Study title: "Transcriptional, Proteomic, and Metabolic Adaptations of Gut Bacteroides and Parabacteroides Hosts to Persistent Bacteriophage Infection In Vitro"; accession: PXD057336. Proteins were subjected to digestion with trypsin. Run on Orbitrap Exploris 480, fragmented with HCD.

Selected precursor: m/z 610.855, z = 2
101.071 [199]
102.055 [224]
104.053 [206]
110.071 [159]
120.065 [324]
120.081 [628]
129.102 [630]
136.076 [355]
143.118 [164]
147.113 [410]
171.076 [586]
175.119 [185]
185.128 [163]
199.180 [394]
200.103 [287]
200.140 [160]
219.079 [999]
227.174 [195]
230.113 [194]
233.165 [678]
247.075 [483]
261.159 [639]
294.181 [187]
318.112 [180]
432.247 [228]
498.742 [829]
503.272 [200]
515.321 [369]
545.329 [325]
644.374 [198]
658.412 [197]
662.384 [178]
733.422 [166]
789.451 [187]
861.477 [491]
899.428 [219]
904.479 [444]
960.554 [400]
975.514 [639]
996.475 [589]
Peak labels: a2 at 233.165, b10 at 975.514, b2 at 261.159, y1-18 at 129.102, F immonium at 120.081, y9 at 861.477, y1 at 147.113, y10 at 960.554, y5 at 515.321, int. GAA at 200.103, y6-18 at 644.374, y6 at 662.384, y7 at 733.422
Rank 1: IFVGAAFPATVK, almost certain
Calculated monoisotopic mass: 1219.6965 Da
Explained intensity: 40%
Cleavages seen: 7 of 11
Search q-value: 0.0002
Stretches of unproven order: I1-F2, G4-A5, P8-T10
Apparently also in the isolation window: DMADMLLGDIK (2+, m/z 611.30): b2 at 247.075, b3 at 318.112, y4 at 432.247, y5 at 545.329, y6 at 658.412, y7 at 789.451, y8 at 904.479